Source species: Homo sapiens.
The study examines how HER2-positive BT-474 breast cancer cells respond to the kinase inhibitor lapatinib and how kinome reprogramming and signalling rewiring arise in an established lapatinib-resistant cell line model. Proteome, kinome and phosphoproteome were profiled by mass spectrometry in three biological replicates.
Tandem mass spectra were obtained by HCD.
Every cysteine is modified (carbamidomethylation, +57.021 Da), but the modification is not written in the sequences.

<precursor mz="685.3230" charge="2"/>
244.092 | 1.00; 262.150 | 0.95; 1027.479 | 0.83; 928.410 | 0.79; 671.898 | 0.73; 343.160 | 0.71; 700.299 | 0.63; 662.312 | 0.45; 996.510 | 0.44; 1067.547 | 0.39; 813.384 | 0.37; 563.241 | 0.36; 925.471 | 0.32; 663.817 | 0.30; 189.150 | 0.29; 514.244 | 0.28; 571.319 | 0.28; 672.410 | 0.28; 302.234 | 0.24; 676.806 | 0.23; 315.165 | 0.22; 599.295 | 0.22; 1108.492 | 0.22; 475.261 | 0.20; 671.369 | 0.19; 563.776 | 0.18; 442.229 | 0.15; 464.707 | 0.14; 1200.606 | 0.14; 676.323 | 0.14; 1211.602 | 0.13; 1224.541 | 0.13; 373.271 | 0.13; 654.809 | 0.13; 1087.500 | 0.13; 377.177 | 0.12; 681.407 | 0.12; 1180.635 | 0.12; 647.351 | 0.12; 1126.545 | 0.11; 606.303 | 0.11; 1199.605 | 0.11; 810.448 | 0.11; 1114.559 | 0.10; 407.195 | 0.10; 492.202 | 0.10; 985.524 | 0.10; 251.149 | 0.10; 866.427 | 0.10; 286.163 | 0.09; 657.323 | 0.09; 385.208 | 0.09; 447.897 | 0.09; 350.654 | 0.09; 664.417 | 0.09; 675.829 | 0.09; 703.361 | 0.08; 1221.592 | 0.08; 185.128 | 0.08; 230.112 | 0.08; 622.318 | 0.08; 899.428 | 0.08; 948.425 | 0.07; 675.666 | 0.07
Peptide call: [+43.0058]-EAVVDLHADDSR
Assignment confidence: high
Lower-ranked matches: none
Mods: carbamylation on the N-terminus
Elemental formula: C55H88N18O23
Intensity explained: 53%
Backbone bonds with an ion: 10 of 11
From protein: Apoptotic chromatin condensation inducer in the nucleus (ACIN1, Q9UKV3)
Species: Homo sapiens
Observed mass: 1368.631 Da
Labelled peaks: 244.092 -> b2 | 251.149 -> internal LH | 262.150 -> y2 | 315.165 -> a3 | 343.160 -> b3 | 350.654 -> y6^2 | 377.177 -> y3 | 385.208 -> internal AVVD | 407.195 -> y7^2 | 442.229 -> b4 | 464.707 -> y8^2 | 492.202 -> y4 | 514.244 -> y9^2 | 563.241 -> y5 | 563.776 -> y10^2 | 599.295 -> y11^2 | 676.806 -> precursor-17^2 | 700.299 -> y6 | 813.384 -> y7 | 928.410 -> y8 | 1027.479 -> y9 | 1108.492 -> b10 | 1126.545 -> y10